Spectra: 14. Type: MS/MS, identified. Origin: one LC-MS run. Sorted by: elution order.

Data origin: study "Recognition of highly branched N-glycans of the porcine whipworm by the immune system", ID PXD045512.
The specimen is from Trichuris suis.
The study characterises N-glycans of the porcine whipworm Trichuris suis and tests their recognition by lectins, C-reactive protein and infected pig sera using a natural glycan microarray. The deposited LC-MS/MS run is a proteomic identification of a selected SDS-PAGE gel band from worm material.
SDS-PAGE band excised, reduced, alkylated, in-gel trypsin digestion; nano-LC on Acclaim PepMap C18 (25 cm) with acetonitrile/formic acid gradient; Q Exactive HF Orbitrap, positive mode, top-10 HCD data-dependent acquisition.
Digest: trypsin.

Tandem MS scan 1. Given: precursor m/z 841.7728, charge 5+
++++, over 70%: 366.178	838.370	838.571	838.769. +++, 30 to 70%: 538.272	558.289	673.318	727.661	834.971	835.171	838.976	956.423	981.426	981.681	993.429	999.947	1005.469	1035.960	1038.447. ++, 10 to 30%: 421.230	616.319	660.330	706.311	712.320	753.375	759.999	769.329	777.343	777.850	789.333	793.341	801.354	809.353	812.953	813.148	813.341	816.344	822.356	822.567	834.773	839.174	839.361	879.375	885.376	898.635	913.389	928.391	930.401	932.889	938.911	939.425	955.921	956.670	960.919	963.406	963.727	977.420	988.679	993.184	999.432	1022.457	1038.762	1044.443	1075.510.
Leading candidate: VHELHHHDHHHHHGEGHHSSSSSEDKDHHKDHHHK - 90%
Modifications: none
Matched peaks: {"421.23": "y3", "558.29": "y4", "673.32": "y5", "1075.51": "y8", "538.27": "y8 2+", "955.92": "y16 2+", "999.43": "y17 2+", "712.32": "y18 3+", "930.40": "y24 3+", "366.18": "b3", "616.32": "b5", "753.38": "b6", "1005.47": "b8", "777.34": "b12 2+", "938.91": "b15 2+", "1035.96": "b17 2+", "838.37": "prec-NH3 5+", "777.85": "b12 2+ M+1", "838.57": "prec-NH3 5+ M+1", "838.77": "prec-NH3 5+ M+2", "838.98": "prec-NH3 5+ M+3", "956.42": "y16 2+ M+1"}

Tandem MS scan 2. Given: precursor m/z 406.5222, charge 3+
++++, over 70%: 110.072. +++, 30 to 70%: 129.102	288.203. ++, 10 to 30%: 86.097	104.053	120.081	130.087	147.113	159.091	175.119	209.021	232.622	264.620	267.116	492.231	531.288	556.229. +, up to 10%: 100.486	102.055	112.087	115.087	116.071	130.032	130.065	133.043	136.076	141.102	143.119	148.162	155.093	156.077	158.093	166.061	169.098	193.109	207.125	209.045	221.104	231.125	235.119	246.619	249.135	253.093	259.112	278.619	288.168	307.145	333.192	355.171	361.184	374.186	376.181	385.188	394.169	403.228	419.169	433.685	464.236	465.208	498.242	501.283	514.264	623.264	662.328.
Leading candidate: M(ox)RDHMQDLR - 95%
Modifications: oxidation on M1 | Protein: Intermediate filament tail domain protein (M513_02789, A0A085MGI8) | Position in protein: 340-348 | Species: Trichuris suis
Matched peaks: {"175.12": "y1", "288.20": "y2", "403.23": "y3", "531.29": "y4", "662.33": "y5", "419.17": "b3", "556.23": "b4", "278.62": "b4 2+", "158.09": "y1-NH3", "514.26": "y4-NH3", "355.17": "b3-CH4SO", "492.23": "b4-CH4SO", "385.19": "prec-CH4SO 3+", "253.09": "internal-DH", "86.10": "immonium L/I", "104.05": "immonium M", "110.07": "immonium H", "112.09": "immonium R-NH3"}

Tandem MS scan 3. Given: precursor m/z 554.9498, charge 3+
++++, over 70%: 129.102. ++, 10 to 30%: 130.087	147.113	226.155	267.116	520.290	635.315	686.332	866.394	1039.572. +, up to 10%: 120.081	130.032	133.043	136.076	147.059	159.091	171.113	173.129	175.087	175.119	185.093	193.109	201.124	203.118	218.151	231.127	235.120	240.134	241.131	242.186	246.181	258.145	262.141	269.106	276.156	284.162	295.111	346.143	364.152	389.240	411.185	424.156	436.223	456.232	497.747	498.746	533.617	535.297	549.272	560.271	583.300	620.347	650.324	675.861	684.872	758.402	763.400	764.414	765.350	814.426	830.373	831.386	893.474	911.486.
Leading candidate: M(ox)FESIPKKHC(cam)IEK - 99%
Modifications: oxidation on M1 and carbamidomethylation on C10
Matched peaks: {"147.11": "y1", "276.16": "y2", "389.24": "y3", "549.27": "y4", "686.33": "y5", "814.43": "y6", "1039.57": "y8", "520.29": "y8 2+", "620.35": "y10 2+", "684.87": "y11 2+", "758.40": "y12 2+", "295.11": "b2", "424.16": "b3", "129.10": "y1-H2O", "130.09": "y1-NH3", "258.15": "y2-H2O", "675.86": "y11-H2O 2+", "560.27": "b5-CH4SO", "267.12": "a2", "533.62": "prec-CH4SO 3+", "346.14": "internal-FES-H2O", "364.15": "internal-FES", "411.19": "internal-HC(cam)I", "120.08": "immonium F", "133.04": "immonium C(cam)"}

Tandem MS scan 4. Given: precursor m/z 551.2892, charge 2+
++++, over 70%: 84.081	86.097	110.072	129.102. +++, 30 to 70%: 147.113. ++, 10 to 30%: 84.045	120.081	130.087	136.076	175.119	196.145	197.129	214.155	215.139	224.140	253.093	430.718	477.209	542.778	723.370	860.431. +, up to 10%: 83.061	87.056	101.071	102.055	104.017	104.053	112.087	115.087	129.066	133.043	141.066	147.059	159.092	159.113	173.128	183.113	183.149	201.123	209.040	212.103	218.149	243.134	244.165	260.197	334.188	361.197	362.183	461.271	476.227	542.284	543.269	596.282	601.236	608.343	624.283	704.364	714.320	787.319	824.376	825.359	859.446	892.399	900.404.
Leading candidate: QLHDFSNLK - 99%
Modifications: none
Matched peaks: {"147.11": "y1", "260.20": "y2", "461.27": "y4", "608.34": "y5", "723.37": "y6", "362.18": "y6 2+", "860.43": "y7", "430.72": "y7 2+", "129.10": "y1-H2O", "130.09": "y1-NH3", "224.14": "b2-H2O", "361.20": "b3-H2O", "476.23": "b4-H2O", "477.21": "b4-NH3", "624.28": "b5-NH3", "824.38": "b7-H2O", "825.36": "b7-NH3", "101.07": "a1", "214.16": "a2", "542.28": "prec-H2O 2+", "542.78": "prec-NH3 2+", "253.09": "internal-HD", "84.05": "immonium Q-NH3", "84.08": "immonium K-NH3", "86.10": "immonium L/I", "87.06": "immonium N", "110.07": "immonium H", "120.08": "immonium F"}

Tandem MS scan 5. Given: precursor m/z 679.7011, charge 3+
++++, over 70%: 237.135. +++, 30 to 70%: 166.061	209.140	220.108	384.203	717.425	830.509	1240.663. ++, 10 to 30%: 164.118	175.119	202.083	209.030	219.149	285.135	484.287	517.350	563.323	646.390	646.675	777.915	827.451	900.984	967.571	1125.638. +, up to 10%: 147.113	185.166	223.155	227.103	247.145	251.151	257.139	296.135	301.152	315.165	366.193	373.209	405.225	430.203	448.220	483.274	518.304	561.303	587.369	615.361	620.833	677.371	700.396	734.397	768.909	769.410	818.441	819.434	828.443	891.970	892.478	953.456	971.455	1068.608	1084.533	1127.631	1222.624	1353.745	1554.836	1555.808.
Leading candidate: VHFVSNIDGTHLAETLKR - 99%
Modifications: none | Protein: Glucose-6-phosphate isomerase (M513_06373, A0A085M671) | Position in protein: 331-348 | Species: Trichuris suis
Matched peaks: {"175.12": "y1", "517.35": "y4", "646.39": "y5", "717.43": "y6", "830.51": "y7", "967.57": "y8", "484.29": "y8 2+", "1068.61": "y9", "1125.64": "y10", "563.32": "y10 2+", "1240.66": "y11", "620.83": "y11 2+", "1353.75": "y12", "677.37": "y12 2+", "734.40": "y13 2+", "1554.84": "y14", "777.92": "y14 2+", "827.45": "y15 2+", "900.98": "y16 2+", "646.68": "y17 3+", "237.14": "b2", "384.20": "b3", "483.27": "b4", "700.40": "y6-NH3", "768.91": "y14-H2O 2+", "769.41": "y14-NH3 2+", "818.44": "y15-H2O 2+", "891.97": "y16-H2O 2+", "892.48": "y16-NH3 2+", "366.19": "b3-H2O", "448.22": "b8-NH3 2+", "209.14": "a2", "202.08": "internal-SN", "219.15": "internal-FV-CO", "223.16": "internal-HL-CO", "247.15": "internal-FV", "251.15": "internal-HL", "257.14": "internal-HF-CO", "285.14": "internal-HF", "296.14": "internal-GTH", "301.15": "internal-VSN", "315.17": "internal-SNI"}

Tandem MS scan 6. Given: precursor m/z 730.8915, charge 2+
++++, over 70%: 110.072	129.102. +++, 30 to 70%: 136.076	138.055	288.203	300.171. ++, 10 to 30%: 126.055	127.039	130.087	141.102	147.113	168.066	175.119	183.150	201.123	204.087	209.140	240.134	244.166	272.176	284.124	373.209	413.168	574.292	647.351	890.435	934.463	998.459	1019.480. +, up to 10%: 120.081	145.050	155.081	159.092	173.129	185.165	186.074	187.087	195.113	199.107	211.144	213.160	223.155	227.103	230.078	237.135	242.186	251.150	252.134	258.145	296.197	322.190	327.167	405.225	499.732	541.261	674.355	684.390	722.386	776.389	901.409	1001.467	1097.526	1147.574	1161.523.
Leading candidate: ISLKENEPFDLR - 99%
Modifications: none | Protein: Galectin (M513_04814, A0A085MAM6) | Position in protein: 86-97 | Species: Trichuris suis
Matched peaks: {"175.12": "y1", "288.20": "y2", "647.35": "y5", "776.39": "y6", "890.44": "y7", "1019.48": "y8", "1147.57": "y9", "574.29": "y9 2+", "674.36": "y11 2+", "201.12": "b2", "1001.47": "y8-H2O", "296.20": "b3-H2O", "173.13": "a2", "120.08": "immonium F"}

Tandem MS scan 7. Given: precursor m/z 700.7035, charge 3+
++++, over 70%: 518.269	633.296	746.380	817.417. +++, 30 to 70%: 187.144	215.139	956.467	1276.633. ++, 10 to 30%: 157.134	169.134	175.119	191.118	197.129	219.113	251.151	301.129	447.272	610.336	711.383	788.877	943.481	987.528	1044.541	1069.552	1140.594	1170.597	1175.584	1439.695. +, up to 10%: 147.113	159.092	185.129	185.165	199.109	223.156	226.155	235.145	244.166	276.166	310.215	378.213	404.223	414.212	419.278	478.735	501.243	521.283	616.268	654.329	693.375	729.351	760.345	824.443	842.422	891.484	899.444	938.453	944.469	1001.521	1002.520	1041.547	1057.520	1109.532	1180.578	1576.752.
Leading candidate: ITPVIHYTMGGIAIDNQTR - 99%
Modifications: none | Protein: fumarate reductase (NADH) (M513_05825, A0A085NAE4) | Position in protein: 433-451 | Species: Trichuris suis
Matched peaks: {"175.12": "y1", "276.17": "y2", "404.22": "y3", "518.27": "y4", "633.30": "y5", "746.38": "y6", "817.42": "y7", "987.53": "y9", "1044.54": "y10", "1175.58": "y11", "1276.63": "y12", "1439.70": "y13", "1576.75": "y14", "788.88": "y14 2+", "943.48": "y17 2+", "215.14": "b2", "1170.60": "b11", "501.24": "y4-NH3", "616.27": "y5-NH3", "729.35": "y6-NH3", "197.13": "b2-H2O", "187.14": "a2", "157.13": "internal-IA-CO", "185.13": "internal-IA", "199.11": "internal-TP", "223.16": "internal-IH-CO", "251.15": "internal-IH", "301.13": "internal-HY", "310.22": "internal-PVI", "414.21": "internal-IHY", "447.27": "internal-PVIH", "610.34": "internal-PVIHY", "711.38": "internal-PVIHYT"}

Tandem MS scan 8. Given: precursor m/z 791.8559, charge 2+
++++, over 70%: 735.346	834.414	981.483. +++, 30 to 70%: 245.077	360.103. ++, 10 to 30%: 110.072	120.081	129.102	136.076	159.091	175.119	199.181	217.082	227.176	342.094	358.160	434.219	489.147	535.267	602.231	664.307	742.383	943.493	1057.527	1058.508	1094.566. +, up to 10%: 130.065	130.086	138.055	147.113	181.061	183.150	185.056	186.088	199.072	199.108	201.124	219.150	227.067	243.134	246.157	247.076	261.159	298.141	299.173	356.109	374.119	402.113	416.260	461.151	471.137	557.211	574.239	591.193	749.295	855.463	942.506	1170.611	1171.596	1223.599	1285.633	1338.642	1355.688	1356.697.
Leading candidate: DEDELFVAETGMAR - 99%
Modifications: none | Protein: Strictosidine synthase conserved region domain-containing protein (M513_07435, A0A085NCC8) | Position in protein: 275-288 | Species: Trichuris suis
Matched peaks: {"175.12": "y1", "246.16": "y2", "434.22": "y4", "535.27": "y5", "664.31": "y6", "735.35": "y7", "834.41": "y8", "981.48": "y9", "1094.57": "y10", "1223.60": "y11", "1338.64": "y12", "245.08": "b2", "360.10": "b3", "489.15": "b4", "602.23": "b5", "749.30": "b6", "227.07": "b2-H2O", "342.09": "b3-H2O", "471.14": "b4-H2O", "217.08": "a2", "461.15": "a4", "574.24": "a5", "243.13": "internal-EL", "261.16": "internal-LF", "356.11": "internal-EDE-H2O", "358.16": "internal-DEL", "374.12": "internal-EDE", "120.08": "immonium F"}

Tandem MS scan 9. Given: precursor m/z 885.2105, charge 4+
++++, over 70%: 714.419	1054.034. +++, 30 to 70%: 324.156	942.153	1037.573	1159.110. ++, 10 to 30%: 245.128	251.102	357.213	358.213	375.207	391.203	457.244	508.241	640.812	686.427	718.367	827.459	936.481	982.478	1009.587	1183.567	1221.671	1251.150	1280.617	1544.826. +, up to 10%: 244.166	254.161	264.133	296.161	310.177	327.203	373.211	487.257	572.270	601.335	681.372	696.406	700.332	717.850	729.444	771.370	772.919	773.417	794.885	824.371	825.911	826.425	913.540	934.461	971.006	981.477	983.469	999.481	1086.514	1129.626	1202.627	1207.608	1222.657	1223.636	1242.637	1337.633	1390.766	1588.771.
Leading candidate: KVEPFIPPEPSPIPRPPAPGPGPPSDLAQDFYK - 90%
Modifications: none
Matched peaks: {"310.18": "y2", "457.24": "y3", "572.27": "y4", "700.33": "y5", "771.37": "y6", "999.48": "y8", "1086.51": "y9", "1183.57": "y10", "1280.62": "y11", "640.81": "y11 2+", "1337.63": "y12", "717.85": "y13 2+", "1588.77": "y15", "794.89": "y15 2+", "1054.03": "y20 2+", "1159.11": "y22 2+", "1202.63": "y23 2+", "1251.15": "y24 2+", "942.15": "y27 3+", "357.21": "b3", "601.34": "b5", "714.42": "b6", "1037.57": "b9", "1221.67": "b11", "1129.63": "b22 2+", "981.48": "y8-H2O", "1242.64": "y24-NH3 2+", "696.41": "b6-H2O", "686.43": "a6", "245.13": "internal-PF", "254.16": "internal-PR", "324.16": "internal-PPE", "358.21": "internal-PFI", "487.26": "internal-EPFI", "508.24": "internal-PPEPS"}

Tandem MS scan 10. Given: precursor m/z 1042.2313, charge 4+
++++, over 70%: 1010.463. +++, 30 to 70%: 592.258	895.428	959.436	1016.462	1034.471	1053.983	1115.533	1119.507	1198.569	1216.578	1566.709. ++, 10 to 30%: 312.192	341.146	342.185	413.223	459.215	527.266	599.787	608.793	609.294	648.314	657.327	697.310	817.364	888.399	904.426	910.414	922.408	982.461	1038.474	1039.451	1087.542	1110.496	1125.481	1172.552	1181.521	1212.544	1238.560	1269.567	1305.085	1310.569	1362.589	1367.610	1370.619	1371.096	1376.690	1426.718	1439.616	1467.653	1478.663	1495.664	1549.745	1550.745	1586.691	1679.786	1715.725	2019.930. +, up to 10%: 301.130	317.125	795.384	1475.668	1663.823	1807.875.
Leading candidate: FATVTHC(cam)AAGVTPIMANWMSPDQLAQELDDRFPGC(cam)MK - 99%
Modifications: carbamidomethylation on C7 and carbamidomethylation on C35 | Protein: phosphoenolpyruvate carboxykinase (GTP) (M513_02015, A0A085MIT4) | Position in protein: 114-150 | Species: Trichuris suis
Matched peaks: {"592.26": "y5", "895.43": "y7", "1010.46": "y8", "1125.48": "y9", "1238.56": "y10", "1367.61": "y11", "1495.66": "y12", "1566.71": "y13", "1679.79": "y14", "904.43": "y15 2+", "2019.93": "y17", "1053.98": "y18 2+", "1119.51": "y19 2+", "1212.54": "y20 2+", "1269.57": "y21 2+", "1305.09": "y22 2+", "1370.62": "y23 2+", "1475.67": "y25 2+", "657.33": "b6", "817.36": "b7", "888.40": "b8", "959.44": "b9", "1016.46": "b10", "1115.53": "b11", "1216.58": "b12", "608.79": "b12 2+", "1426.72": "b14", "1110.50": "y19-H2O 2+", "1198.57": "b12-H2O", "599.79": "b12-H2O 2+", "648.31": "b13-H2O 2+", "1087.54": "a11", "301.13": "internal-NW", "312.19": "internal-TPI", "341.15": "internal-PDQ", "342.19": "internal-PIM", "413.22": "internal-PIMA", "527.27": "internal-PIMAN", "609.29": "b12 2+ M+1"}

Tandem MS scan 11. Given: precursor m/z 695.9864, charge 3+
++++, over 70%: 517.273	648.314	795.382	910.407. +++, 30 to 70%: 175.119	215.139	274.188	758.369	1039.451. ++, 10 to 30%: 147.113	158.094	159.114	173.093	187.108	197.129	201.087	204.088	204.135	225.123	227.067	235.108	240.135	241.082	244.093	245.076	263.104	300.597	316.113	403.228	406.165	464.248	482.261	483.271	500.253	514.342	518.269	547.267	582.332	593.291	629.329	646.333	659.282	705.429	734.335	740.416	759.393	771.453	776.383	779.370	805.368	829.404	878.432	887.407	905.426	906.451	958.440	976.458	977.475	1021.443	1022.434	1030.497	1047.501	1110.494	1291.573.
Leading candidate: ELKEFEEAAEDFMNEVR - 99%
Modifications: none
Matched peaks: {"175.12": "y1", "274.19": "y2", "403.23": "y3", "517.27": "y4", "648.31": "y5", "795.38": "y6", "910.41": "y7", "1039.45": "y8", "1110.49": "y9", "776.38": "b6", "905.43": "b7", "976.46": "b8", "1047.50": "b9", "1291.57": "b11", "158.09": "y1-NH3", "1021.44": "y8-H2O", "1022.43": "y8-NH3", "225.12": "b2-H2O", "482.26": "b4-H2O", "629.33": "b5-H2O", "758.37": "b6-H2O", "887.41": "b7-H2O", "215.14": "a2", "173.09": "internal-EA-CO", "201.09": "internal-EA", "227.07": "internal-ED-H2O", "235.11": "internal-DF-CO", "244.09": "internal-NE", "245.08": "internal-ED", "263.10": "internal-DF", "316.11": "internal-AED"}

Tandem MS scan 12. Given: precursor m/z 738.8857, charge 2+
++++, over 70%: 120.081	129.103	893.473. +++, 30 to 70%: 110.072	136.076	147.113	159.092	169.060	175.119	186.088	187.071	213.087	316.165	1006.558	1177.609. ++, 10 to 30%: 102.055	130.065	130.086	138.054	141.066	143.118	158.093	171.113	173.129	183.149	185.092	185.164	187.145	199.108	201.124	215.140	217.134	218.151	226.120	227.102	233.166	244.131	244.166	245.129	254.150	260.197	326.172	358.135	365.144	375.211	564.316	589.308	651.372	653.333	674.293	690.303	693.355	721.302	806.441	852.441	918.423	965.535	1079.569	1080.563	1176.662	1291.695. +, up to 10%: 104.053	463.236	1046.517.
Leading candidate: NADGLLSLEEFIR - 99%
Modifications: none | Protein: EF-hand domain-containing protein (M513_02056, A0A085MIX5) | Position in protein: 159-171 | Species: Trichuris suis
Matched peaks: {"175.12": "y1", "564.32": "y4", "693.36": "y5", "806.44": "y6", "893.47": "y7", "1006.56": "y8", "1176.66": "y10", "1291.70": "y11", "186.09": "b2", "358.14": "b4", "169.06": "b2-NH3", "158.09": "a2", "102.06": "immonium E", "120.08": "immonium F"}

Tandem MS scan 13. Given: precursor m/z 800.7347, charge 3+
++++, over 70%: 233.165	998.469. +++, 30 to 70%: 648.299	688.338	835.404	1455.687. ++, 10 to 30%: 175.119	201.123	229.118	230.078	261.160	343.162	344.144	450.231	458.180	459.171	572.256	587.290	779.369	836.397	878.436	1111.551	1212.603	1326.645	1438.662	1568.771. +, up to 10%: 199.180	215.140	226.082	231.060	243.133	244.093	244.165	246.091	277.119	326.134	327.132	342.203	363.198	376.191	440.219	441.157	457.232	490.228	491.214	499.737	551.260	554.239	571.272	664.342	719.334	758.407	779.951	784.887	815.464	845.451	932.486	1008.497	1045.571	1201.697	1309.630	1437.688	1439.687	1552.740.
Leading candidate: FINDLDIIENTIYFTHSSTR isolated at M+1 - 90%
Modifications: none
Matched peaks: {"175.12": "y1", "363.20": "y3", "450.23": "y4", "587.29": "y5", "688.34": "y6", "835.40": "y7", "998.47": "y8", "499.74": "y8 2+", "1111.55": "y9", "1212.60": "y10", "1326.65": "y11", "1455.69": "y12", "1568.77": "y13", "784.89": "y13 2+", "261.16": "b2", "490.23": "b4", "1437.69": "y12-H2O", "1438.66": "y12-NH3", "719.33": "y12-H2O 2+", "233.17": "a2", "201.12": "internal-DL-CO", "215.14": "internal-TI", "226.08": "internal-EN-H2O", "229.12": "internal-DL", "230.08": "internal-ND", "243.13": "internal-IE", "244.09": "internal-EN", "342.20": "internal-LDI", "343.16": "internal-IND", "344.14": "internal-DLD", "457.23": "internal-DLDI"}

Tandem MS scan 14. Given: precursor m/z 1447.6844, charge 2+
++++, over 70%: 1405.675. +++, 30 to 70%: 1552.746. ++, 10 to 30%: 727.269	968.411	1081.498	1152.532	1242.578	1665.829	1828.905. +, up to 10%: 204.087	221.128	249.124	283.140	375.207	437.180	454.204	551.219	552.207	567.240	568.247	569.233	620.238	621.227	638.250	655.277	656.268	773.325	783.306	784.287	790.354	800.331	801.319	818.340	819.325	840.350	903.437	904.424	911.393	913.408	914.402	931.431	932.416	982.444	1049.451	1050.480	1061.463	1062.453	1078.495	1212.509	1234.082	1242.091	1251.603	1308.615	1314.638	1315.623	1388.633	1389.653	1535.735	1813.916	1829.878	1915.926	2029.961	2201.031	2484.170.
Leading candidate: TFYPGQGNNSYIFPGVALGAIC(cam)C(cam)MTR - 90%
Modifications: carbamidomethylation on C22 and carbamidomethylation on C23
Matched peaks: {"567.24": "y4", "727.27": "y5", "840.35": "y6", "911.39": "y7", "968.41": "y8", "1081.50": "y9", "1152.53": "y10", "1251.60": "y11", "1308.62": "y12", "1405.68": "y13", "1552.75": "y14", "1665.83": "y15", "1828.91": "y16", "1915.93": "y17", "2029.96": "y18", "2201.03": "y20", "1242.09": "y23 2+", "249.12": "b2", "1212.51": "b11-NH3", "221.13": "a2", "283.14": "internal-PGQ", "454.20": "internal-PGQGN", "568.25": "internal-PGQGNN"}